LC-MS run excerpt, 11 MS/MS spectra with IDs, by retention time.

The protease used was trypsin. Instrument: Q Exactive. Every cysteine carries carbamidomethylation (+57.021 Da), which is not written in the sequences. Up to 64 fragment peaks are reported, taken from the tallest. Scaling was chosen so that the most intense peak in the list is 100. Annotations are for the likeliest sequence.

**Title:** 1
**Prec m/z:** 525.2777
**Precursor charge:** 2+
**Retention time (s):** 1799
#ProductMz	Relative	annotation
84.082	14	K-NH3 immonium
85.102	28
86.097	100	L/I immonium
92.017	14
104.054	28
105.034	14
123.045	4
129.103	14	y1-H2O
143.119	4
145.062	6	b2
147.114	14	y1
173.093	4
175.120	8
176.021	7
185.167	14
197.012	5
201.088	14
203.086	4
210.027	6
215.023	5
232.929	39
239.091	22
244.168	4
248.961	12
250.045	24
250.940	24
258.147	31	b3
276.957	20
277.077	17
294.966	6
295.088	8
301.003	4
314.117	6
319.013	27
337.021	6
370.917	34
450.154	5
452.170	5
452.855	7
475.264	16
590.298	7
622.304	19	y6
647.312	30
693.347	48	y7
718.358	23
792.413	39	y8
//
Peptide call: SGIVASTTADK
Estimated confidence: almost certain, 99%
Calculated monoisotopic mass: 1048.5401 Da; Precursor mass error: +0.8 ppm; Stretches of unproven order: S1-G2, S6-D10

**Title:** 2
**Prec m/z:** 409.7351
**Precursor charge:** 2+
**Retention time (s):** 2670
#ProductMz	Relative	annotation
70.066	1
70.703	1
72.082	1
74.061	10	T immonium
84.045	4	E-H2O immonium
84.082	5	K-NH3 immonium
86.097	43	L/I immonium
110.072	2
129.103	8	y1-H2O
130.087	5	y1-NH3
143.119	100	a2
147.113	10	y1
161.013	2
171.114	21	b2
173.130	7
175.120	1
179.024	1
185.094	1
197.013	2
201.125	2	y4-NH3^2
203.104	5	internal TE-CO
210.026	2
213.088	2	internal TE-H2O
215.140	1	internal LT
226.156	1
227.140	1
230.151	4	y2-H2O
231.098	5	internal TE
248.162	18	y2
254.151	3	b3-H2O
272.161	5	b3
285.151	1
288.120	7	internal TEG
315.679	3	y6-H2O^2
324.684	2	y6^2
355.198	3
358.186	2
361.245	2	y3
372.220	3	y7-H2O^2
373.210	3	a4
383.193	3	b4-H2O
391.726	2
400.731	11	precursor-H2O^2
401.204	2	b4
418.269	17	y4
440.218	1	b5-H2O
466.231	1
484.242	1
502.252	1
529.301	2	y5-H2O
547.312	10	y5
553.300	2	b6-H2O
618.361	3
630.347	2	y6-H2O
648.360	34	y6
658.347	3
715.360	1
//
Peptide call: GLTEGLTK
Estimated confidence: almost certain, 99%
Calculated monoisotopic mass: 817.4545 Da; Precursor mass error: +1.4 ppm; Stretches of unproven order: G1-L2

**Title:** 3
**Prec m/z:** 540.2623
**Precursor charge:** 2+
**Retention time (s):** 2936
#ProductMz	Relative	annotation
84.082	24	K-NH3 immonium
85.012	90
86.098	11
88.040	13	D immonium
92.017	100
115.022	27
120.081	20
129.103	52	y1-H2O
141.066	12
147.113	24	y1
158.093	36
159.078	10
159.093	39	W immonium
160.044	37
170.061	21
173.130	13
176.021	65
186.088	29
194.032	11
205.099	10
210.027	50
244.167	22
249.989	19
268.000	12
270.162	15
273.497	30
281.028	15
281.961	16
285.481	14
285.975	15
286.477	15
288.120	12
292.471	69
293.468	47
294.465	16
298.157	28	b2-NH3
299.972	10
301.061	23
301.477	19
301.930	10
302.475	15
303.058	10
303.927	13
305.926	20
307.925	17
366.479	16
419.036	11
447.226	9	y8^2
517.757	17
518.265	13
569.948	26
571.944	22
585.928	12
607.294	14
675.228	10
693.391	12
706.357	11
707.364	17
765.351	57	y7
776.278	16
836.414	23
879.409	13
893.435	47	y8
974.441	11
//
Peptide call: WKTDEAAMK
Estimated confidence: highly likely, 90%
Calculated monoisotopic mass: 1078.5117 Da; Precursor mass error: -1.6 ppm; Stretches of unproven order: T3-M8

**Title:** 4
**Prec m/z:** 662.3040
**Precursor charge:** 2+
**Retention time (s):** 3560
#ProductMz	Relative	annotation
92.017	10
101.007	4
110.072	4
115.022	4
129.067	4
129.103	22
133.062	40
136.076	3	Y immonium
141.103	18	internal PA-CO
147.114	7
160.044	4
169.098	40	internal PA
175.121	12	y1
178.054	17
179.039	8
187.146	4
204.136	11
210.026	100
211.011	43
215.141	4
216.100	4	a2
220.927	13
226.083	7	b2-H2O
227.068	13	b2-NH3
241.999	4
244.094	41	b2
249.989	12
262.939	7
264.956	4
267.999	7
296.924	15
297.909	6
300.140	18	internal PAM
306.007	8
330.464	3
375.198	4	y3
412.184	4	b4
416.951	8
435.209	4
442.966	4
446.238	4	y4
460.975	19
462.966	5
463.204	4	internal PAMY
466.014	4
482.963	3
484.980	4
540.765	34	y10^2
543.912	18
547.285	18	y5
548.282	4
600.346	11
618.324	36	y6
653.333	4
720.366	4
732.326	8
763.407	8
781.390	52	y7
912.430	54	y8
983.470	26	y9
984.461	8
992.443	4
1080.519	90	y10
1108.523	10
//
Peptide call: DQPAMYATAAER
Estimated confidence: almost certain, 99%
Calculated monoisotopic mass: 1322.5925 Da; Precursor mass error: +0.7 ppm; Stretches of unproven order: D1-Q2, A10-E11

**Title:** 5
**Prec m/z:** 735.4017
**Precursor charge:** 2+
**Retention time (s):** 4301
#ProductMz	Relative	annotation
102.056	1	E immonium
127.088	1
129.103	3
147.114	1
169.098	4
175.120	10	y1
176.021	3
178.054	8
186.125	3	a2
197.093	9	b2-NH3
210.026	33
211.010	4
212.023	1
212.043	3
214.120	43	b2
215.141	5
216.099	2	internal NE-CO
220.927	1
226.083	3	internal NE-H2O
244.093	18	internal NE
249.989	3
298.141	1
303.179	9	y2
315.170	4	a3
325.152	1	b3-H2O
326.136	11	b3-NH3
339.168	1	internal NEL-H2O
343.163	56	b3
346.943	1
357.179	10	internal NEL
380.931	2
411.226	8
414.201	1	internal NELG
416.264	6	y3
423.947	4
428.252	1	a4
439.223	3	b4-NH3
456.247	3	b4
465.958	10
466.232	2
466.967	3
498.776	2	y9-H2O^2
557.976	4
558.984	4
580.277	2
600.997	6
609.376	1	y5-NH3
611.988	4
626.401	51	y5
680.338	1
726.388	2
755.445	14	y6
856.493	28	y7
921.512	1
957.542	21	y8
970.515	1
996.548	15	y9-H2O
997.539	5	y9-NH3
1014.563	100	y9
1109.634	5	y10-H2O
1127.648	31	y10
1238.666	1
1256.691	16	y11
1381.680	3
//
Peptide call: VNELGTTEPIIQR
Estimated confidence: almost certain, 99%
Calculated monoisotopic mass: 1468.7886 Da; Precursor mass error: +0.2 ppm; Stretches of unproven order: V1-N2, P9-I10

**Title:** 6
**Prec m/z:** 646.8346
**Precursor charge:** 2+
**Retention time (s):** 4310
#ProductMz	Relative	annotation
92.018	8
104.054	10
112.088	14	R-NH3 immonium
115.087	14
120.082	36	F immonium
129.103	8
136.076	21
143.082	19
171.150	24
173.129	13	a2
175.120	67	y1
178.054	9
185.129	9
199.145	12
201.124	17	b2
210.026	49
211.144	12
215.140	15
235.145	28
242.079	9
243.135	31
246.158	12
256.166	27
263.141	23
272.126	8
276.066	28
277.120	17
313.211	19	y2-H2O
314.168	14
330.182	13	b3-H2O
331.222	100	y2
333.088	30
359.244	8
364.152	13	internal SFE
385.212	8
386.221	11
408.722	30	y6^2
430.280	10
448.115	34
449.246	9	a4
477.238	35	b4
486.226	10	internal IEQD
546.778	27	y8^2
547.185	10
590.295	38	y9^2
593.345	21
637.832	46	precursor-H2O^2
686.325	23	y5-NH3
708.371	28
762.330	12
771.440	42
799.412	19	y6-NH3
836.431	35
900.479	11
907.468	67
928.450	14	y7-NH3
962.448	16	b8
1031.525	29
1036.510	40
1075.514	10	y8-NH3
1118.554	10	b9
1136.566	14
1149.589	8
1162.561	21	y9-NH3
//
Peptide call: ISFEIEQDRR
Estimated confidence: almost certain, 99%
Calculated monoisotopic mass: 1291.6521 Da; Precursor mass error: +2.0 ppm; Stretches of unproven order: F3-E4, I5-D8

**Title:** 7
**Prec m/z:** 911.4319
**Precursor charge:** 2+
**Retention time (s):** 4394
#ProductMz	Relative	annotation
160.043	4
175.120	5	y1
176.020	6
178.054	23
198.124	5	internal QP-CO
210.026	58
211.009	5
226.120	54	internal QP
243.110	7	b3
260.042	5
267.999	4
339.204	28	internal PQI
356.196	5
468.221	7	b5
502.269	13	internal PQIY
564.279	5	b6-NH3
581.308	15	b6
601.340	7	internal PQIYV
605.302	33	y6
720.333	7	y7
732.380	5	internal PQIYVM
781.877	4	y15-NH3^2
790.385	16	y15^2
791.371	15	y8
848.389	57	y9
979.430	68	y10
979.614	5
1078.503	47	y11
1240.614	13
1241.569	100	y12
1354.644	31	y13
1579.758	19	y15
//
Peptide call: GGQPQIYVMGADGSGQTR
Estimated confidence: almost certain, 99%
Calculated monoisotopic mass: 1820.8475 Da; Precursor mass error: +0.9 ppm; Stretches of unproven order: G1-Q3, P4-Q5, G13-T17

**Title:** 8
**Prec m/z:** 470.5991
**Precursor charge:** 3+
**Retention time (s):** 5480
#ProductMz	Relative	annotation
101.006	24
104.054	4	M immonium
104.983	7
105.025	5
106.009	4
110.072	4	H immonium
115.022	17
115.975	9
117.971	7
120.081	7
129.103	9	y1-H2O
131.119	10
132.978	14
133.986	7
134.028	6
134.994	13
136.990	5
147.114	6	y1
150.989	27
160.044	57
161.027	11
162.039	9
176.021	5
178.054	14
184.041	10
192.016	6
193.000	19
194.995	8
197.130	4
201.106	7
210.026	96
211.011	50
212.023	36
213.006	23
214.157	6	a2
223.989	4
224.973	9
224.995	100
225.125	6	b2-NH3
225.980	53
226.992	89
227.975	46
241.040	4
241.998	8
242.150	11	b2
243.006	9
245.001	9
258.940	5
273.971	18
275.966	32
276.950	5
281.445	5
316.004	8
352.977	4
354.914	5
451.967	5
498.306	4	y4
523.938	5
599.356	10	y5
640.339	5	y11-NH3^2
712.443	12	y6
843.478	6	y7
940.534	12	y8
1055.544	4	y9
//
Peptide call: IQIDPMITHTLK
Estimated confidence: highly likely, 90%
Calculated monoisotopic mass: 1408.7748 Da; Precursor mass error: +0.5 ppm; Stretches of unproven order: I1-Q2, H9-L11

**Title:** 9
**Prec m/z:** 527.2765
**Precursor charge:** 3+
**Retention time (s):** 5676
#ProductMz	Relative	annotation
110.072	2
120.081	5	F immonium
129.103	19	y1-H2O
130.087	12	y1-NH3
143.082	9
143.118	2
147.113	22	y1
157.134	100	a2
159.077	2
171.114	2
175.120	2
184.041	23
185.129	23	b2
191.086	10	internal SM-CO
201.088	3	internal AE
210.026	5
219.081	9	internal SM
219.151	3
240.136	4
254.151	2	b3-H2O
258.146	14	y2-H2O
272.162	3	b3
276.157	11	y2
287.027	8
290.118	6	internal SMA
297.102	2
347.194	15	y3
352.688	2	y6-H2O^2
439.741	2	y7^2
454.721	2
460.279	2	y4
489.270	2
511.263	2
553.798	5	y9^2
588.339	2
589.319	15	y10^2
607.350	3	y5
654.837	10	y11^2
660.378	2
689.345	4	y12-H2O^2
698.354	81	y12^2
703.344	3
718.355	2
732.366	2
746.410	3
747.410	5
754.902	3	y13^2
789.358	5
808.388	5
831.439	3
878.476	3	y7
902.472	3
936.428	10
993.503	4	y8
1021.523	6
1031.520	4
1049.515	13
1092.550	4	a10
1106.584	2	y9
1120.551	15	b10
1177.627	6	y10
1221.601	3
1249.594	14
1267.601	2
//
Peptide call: AISMAIDRDFIAEK
Estimated confidence: almost certain, 99%
Calculated monoisotopic mass: 1578.8076 Da; Precursor mass error: +0.1 ppm; Stretches of unproven order: R8-D9

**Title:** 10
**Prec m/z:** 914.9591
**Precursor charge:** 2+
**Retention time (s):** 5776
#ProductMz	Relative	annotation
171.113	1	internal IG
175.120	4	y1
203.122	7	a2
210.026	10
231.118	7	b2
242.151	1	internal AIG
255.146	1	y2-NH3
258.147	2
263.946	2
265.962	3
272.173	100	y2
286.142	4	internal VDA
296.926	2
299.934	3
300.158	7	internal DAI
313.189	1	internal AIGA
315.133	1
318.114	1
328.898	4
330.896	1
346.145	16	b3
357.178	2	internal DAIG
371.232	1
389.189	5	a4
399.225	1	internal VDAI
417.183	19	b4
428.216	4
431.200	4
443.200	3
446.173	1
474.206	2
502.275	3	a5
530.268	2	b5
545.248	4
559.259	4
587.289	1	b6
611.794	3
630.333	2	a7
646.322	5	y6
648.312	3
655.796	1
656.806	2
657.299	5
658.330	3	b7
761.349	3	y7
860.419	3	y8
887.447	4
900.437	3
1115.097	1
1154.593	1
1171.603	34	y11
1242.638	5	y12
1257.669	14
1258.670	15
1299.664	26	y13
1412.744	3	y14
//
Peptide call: MVDAIGAPTLVDTSADPR
Estimated confidence: almost certain, 99%
Calculated monoisotopic mass: 1827.9037 Da; Precursor mass error: -0.0 ppm; Stretches of unproven order: M1-V2, P8-L10, T13-D16

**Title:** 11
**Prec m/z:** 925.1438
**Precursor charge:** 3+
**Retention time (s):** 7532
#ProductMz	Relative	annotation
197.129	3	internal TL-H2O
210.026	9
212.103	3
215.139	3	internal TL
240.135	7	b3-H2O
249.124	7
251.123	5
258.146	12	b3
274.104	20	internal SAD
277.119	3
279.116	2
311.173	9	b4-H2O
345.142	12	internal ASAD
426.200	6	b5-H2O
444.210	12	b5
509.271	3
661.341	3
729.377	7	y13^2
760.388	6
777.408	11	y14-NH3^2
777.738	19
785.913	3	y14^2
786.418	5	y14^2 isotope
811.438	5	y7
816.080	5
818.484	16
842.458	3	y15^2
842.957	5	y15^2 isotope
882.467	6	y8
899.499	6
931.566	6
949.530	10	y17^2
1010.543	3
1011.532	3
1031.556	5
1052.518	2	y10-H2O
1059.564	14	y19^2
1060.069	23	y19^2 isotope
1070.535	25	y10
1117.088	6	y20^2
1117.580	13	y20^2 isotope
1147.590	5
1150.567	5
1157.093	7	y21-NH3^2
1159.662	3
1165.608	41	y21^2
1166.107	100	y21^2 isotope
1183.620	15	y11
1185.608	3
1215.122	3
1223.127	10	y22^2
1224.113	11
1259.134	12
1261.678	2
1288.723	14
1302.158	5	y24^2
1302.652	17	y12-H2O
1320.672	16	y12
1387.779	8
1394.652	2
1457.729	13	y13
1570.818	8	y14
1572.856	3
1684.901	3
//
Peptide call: VASADPDGYTLLLHHIGMATSATLYR
Estimated confidence: highly likely, 90%
Calculated monoisotopic mass: 2772.3905 Da; Precursor mass error: +6.9 ppm; Stretches of unproven order: V1-A2, G8-Y9, T10-L11, G17-M18, T20-R26